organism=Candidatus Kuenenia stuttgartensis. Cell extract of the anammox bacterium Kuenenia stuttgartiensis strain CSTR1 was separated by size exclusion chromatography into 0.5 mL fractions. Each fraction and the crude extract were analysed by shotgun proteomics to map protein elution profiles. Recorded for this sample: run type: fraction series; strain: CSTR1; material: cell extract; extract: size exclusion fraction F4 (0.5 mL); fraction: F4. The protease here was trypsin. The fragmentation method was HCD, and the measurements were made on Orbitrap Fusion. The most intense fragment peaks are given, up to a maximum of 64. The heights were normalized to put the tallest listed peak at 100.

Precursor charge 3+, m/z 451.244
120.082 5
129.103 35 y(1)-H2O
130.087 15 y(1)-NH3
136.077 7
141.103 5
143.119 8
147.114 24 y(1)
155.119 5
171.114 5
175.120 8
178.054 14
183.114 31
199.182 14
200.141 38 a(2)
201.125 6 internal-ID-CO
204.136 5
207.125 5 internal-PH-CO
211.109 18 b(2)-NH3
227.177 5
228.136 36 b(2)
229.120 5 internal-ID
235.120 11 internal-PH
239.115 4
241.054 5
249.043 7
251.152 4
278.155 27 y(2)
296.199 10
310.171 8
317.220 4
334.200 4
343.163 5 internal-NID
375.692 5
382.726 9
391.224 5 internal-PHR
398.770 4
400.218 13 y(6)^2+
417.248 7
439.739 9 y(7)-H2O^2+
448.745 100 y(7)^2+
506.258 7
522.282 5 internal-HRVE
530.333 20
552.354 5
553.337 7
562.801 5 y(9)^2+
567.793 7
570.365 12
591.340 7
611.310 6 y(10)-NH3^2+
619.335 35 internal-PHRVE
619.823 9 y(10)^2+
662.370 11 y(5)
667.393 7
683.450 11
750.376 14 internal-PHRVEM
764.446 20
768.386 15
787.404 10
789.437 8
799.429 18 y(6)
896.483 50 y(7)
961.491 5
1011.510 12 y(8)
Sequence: LNIDPHRVEMK
Probability correct: 99%
Close rivals: none
Mods: none | Molecular formula: C58H98N18O17S | Monoisotopic mass: 1350.7078 Da | Share of listed intensity explained: 61% | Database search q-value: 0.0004 | Protein match: Formate--tetrahydrofolate ligase (ftsH, Q1PUK7) | Organism: Kuenenia stuttgartiensis | Residues whose order the peaks leave open: R7-E9